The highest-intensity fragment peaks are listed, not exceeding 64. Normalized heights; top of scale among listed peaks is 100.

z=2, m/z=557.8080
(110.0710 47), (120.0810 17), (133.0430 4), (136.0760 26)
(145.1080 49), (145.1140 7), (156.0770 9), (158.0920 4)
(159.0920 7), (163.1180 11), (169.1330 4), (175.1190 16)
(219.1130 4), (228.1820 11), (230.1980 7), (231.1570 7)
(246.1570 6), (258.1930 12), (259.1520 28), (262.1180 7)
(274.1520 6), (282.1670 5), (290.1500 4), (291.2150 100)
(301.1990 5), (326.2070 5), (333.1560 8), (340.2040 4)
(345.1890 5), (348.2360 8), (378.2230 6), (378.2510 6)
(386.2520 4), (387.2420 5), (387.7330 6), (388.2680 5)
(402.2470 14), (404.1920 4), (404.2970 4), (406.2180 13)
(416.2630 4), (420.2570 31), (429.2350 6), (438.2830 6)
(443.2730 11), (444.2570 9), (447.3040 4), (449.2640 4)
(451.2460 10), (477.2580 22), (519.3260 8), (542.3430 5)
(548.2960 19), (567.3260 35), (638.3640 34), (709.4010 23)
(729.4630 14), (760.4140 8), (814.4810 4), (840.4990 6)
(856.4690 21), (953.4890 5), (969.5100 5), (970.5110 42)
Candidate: (+144.10)-EGAAGFFK(+144.10)
Posterior probability: 60%
Could also be: (+144.10)-GFQAEFK(+144.10) (10%)
Peak assignments (first sequence):
120.0810  imm. F
145.1080  tag ion
246.1570  a1
274.1520  b1
291.2150  y1
438.2830  y2

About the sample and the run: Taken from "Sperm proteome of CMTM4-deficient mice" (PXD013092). Taxon: Mus musculus. Recorded for this sample: material: sperm; itraq mix: Cmtm4 knockout and wild type. The peptides come from proteins digested with trypsin. Measurements were performed with Q Exactive as the instrument.